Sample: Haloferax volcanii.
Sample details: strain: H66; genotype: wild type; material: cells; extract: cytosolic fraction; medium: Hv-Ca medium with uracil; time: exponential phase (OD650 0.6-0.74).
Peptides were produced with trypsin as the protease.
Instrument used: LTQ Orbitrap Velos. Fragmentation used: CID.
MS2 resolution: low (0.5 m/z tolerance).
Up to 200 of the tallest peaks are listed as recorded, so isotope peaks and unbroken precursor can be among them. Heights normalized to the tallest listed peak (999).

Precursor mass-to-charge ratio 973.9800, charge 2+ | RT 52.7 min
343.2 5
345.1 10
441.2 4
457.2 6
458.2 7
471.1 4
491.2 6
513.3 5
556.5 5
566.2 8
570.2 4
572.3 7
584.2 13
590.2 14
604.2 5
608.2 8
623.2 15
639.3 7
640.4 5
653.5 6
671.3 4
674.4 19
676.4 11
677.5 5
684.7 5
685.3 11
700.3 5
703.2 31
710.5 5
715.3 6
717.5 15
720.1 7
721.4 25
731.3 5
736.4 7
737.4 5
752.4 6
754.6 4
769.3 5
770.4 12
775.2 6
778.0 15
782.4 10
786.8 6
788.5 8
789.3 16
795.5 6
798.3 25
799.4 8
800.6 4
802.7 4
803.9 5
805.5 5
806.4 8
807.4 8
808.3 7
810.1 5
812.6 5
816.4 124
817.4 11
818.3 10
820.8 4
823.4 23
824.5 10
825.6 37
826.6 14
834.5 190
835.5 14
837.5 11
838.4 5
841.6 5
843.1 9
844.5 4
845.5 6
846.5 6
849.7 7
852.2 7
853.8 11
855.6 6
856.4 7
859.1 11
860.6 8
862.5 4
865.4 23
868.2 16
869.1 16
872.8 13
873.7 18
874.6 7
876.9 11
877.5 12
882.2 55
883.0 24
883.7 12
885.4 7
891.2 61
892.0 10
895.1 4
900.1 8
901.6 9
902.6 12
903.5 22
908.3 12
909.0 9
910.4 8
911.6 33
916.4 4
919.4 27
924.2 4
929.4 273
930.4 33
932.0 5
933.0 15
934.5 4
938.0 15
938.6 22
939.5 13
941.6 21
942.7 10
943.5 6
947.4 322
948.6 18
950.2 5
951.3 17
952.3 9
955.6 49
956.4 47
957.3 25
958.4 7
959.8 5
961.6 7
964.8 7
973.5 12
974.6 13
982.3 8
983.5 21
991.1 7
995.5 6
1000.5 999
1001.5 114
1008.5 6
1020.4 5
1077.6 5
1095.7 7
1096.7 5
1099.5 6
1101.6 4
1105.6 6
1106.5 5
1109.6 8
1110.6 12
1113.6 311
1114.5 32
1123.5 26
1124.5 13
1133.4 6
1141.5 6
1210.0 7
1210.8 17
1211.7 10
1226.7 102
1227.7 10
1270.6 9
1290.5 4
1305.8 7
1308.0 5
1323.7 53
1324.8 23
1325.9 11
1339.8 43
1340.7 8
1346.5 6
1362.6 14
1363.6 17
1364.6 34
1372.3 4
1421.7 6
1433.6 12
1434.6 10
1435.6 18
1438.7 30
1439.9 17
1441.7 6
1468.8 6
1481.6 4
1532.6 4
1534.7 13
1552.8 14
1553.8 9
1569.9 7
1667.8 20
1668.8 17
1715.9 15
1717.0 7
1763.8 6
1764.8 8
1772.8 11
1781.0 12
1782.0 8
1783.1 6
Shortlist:
* TEM(ox)TELLLPNDTNNLGR | 99%
Mods: oxidation on M3 | Calculated monoisotopic mass: 1945.9415 Da | Mass error: +2.0 ppm | Measured neutral mass: 1945.945 Da
Identified fragments: 903.5 y8, 1000.5 y9 +P, 1113.6 y10 +L, 1226.7 y11 +L, 1339.8 y12 +L, 721.4 b6, 834.5 b7 +L, 947.4 b8 +L, 983.5 y9-NH3, 703.2 b6-H2O, 816.4 b7-H2O, 929.4 b8-H2O, 919.4 a8, 817.4 b7-H2O isotope, 835.5 b7 isotope, 930.4 b8-H2O isotope, 948.6 b8 isotope, 1001.5 y9 isotope, 1114.5 y10 isotope, 1227.7 y11 isotope, 1340.7 y12 isotope